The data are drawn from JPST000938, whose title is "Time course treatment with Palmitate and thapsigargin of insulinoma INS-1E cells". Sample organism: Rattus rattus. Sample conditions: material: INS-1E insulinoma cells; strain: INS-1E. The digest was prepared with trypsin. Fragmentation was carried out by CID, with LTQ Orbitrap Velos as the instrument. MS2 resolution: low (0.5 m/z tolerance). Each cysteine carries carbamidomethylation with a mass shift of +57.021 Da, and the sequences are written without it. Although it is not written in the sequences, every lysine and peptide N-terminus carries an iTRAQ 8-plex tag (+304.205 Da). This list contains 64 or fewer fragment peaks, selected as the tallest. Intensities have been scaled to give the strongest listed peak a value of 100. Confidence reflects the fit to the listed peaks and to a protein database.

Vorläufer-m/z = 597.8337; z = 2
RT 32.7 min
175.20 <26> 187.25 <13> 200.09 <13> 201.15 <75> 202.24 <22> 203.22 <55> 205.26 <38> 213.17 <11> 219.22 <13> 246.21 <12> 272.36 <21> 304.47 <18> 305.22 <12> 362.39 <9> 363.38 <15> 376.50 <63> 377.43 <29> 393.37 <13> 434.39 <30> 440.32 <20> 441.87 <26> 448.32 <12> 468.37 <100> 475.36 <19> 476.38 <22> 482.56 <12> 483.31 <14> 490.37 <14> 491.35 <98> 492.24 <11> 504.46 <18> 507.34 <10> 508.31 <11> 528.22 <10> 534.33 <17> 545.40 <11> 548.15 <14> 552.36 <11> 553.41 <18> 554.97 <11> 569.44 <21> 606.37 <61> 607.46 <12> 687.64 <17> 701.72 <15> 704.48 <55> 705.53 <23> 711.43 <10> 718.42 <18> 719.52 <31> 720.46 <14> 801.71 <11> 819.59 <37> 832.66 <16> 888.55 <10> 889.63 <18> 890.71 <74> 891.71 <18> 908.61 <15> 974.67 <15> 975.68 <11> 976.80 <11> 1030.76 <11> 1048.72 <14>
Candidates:
1. ADDLITSR (confidence 0.98)
Molecular formula: C43[13C]7H87N14[15N]O18
Calculated monoisotopic mass: 1193.6559 Da
Error: -2.5 ppm
Share of listed intensity explained: 32%
Observed mass: 1193.653 Da
Residues the ladder does not order: T6-S7
Fragment matches: 175.20 [y1], 363.38 [y3], 376.50 [b1], 476.38 [y4], 491.35 [b2], 492.24 [b2 13C], 606.37 [b3], 607.46 [b3 13C], 704.48 [y6], 705.53 [y6 13C], 719.52 [b4], 720.46 [b4 13C], 819.59 [y7], 832.66 [b5]